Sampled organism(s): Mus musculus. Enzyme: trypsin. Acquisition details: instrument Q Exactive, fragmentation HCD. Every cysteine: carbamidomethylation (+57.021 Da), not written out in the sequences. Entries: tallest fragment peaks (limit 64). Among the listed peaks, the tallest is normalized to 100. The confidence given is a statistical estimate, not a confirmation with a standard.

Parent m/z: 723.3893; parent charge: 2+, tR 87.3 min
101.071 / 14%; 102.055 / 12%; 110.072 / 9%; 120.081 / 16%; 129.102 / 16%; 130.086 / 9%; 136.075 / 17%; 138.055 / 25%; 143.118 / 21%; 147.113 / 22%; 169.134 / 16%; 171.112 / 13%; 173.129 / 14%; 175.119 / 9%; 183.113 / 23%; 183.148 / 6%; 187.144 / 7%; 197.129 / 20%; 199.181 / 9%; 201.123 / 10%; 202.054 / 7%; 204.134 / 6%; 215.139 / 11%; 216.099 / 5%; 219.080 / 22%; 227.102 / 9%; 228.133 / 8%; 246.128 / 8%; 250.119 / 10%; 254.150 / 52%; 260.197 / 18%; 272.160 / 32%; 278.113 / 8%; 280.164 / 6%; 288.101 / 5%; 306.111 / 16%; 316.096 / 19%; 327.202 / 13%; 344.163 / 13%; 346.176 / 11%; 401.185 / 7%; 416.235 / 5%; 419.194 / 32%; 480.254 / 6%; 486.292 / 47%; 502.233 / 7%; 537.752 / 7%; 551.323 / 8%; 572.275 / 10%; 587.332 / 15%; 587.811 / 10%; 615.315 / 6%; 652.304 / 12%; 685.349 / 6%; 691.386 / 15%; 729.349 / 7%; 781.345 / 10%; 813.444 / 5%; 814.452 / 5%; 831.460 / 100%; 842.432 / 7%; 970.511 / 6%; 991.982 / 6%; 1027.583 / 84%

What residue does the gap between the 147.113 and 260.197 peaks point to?
That is a gap of 113.084, so it matches leucine or isoleucine (L/I) (residue mass 113.084).

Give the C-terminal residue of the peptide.
Lysine (K).

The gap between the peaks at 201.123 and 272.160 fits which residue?
The separation is 71.037, consistent with alanine (A) at residue mass 71.037.

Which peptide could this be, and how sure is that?
- LSAM[Oxidation]PVPFTPELK (0.99)

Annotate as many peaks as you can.
- 831.460: y7
- 1027.583: y9
- 254.150: b3-H2O
- 486.292: y4
- 419.194: b4
- 272.160: b3
- 183.113: b2-H2O
- 147.113: y1
- 219.080: AM[Oxidation] internal
- 197.129: PV internal
- 260.197: y2
- 129.102: y1-H2O
- 169.134: PV-CO internal
- 306.111: SAM[Oxidation] internal
- 120.081: imm(F)
- 691.386: parent-CH4SO++
- 587.332: y5
- 173.129: a2
- 344.163: M[Oxidation]PV internal
- 102.055: imm(E)
- 346.176: PFT internal
- 587.811: y10++
- 201.123: b2
- 572.275: PFTPE internal
- 130.086: y1-NH3
- 227.102: PE internal
- 401.185: b4-H2O
- 615.315: b6
- 416.235: y7++
- 288.101: SAM[Oxidation]-H2O internal
- 814.452: y7-H2O isotope
- 813.444: y7-H2O

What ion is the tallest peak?
m/z 831.460 corresponds to y7, i.e. the last 7 residues (PFTPELK), charge 1+.